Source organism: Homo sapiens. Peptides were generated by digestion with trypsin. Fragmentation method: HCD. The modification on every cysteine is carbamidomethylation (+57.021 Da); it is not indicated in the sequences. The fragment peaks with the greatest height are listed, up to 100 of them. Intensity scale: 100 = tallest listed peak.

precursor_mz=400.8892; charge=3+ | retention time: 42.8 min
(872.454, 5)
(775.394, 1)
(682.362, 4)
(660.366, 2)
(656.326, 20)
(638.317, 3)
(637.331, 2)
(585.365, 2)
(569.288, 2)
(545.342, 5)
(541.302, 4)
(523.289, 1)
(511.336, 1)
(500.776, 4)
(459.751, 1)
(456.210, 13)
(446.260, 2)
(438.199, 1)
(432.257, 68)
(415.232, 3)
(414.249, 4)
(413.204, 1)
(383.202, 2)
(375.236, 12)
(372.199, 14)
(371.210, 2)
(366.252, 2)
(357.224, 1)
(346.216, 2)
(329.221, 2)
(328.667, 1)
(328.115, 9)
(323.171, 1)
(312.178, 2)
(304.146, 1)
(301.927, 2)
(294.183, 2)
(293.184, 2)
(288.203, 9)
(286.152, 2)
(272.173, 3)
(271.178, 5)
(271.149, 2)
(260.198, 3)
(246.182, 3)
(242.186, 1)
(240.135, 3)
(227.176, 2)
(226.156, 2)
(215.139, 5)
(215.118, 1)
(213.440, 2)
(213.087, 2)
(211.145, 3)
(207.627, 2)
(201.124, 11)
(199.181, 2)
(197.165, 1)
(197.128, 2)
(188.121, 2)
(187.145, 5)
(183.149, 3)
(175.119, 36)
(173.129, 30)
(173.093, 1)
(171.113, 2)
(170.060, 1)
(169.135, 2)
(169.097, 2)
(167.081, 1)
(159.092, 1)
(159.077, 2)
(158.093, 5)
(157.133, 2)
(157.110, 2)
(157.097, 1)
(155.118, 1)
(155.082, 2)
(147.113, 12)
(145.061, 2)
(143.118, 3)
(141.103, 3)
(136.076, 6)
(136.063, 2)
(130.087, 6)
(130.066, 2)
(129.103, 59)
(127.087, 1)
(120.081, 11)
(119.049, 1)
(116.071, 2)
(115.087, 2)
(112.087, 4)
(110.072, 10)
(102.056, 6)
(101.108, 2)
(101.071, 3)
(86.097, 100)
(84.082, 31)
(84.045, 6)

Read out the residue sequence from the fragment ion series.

With a charge of 3+, the precursor at m/z 400.8892 amounts to 1199.646 Da as a neutral molecule.

Start at 19.018 (water plus a proton) and follow the y series from the C-terminus:
y1 175.119: +156.101 = R
y2 288.203: +113.084 = L/I
y3 375.236: +87.033 = S
y4 432.257: +57.021 = G
y5 545.342: +113.085 = L/I
y6 660.366: +115.024 = D
y7 775.394: +115.028 = D
y8 872.454: +97.060 = P
From the end of the y ladder to the whole peptide (MH+): 328.20 = residues left unassigned

b ions, from the N-terminus, starting at a proton (1.007):
b2 201.124: +200.117 = tentatively L/I + S, or T + V, order unknown
b3 329.221: +128.097 = K
b5 541.302: +212.081 = tentatively D + P, order unknown
b6 656.326: +115.024 = D

Combined: [200.117]KPDDLGSLR. These steps give only the mass of each gap. Read L as L or I.

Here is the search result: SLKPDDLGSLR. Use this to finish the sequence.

200.117 = SL (calculated 200.116)
Peptide mass: 1199.651 Da (calculated).

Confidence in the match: 0.99
Peak identities: y1 175.119 | y2 288.203 | y3 375.236 | y3(2+) 188.121 | y4 432.257 | y5 545.342 | y6 660.366 | y7 775.394 | y8 872.454 | y9(2+) 500.776 | b2 201.124 | b3 329.221 | b5 541.302 | b5(2+) 271.149 | b6 656.326 | b6(2+) 328.667 | y1-H2O 157.110 | y1-NH3 158.093 | y2-NH3 271.178 | y3-H2O 357.224 | y4-H2O 414.249 | y4-NH3 415.232 | y4-H2O(2+) 207.627 | b5-H2O 523.289 | b6-H2O 638.317 | a2 173.129 | int(LG-CO) 143.118 | int(GS) 145.061 | int(LG) 171.113 | int(PD) 213.087 | int(KP) 226.156 | int(LK) 242.186 | int(PDD) 328.115 | int(KPDD) 456.210 | imm K-NH3 84.082 | imm L/I 86.097 | imm K 101.108 | imm R-NH3 112.087